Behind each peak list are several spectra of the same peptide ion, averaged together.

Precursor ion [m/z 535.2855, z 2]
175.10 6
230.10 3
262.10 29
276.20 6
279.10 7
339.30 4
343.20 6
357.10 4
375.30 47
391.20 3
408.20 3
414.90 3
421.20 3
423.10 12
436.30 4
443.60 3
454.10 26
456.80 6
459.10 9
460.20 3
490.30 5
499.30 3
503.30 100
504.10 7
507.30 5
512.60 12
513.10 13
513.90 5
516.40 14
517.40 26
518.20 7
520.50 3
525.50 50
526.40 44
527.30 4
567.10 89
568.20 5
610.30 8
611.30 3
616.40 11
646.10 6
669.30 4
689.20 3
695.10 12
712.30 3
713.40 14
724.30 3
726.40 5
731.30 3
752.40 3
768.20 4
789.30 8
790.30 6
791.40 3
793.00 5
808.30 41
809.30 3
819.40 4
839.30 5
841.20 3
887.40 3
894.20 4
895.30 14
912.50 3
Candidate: Q(pyro)INDIQLSR
ID confidence: high, 99%
Modified residues: cyclisation to pyroglutamate on Q1 | Molecular formula: C45H76N14O16 | Matched intensity: 55% | Bond coverage: 7 of 8 | Protein match: Eukaryotic translation initiation factor 3 subunit I (Eif3i, B0BNA7) | Taxon: Rattus norvegicus | Order taken from the database: Q1-I2
Peaks accounted for: y(1) at 175.10; y(2) at 262.10; y(3) at 375.30; y(7)++ at 423.10; b(4) at 454.10; y(4) at 503.30; y(4) isotope at 504.10; b(5) at 567.10; b(5) isotope at 568.20; y(5) at 616.40; b(6) at 695.10; y(6)-H2O at 713.40; y(6) at 731.30; b(7) at 808.30; b(7) isotope at 809.30; b(8) at 895.30

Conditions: Taxon: Rattus norvegicus. Tandem mass spectra were obtained by CID. Fragment tolerance: 0.5 m/z.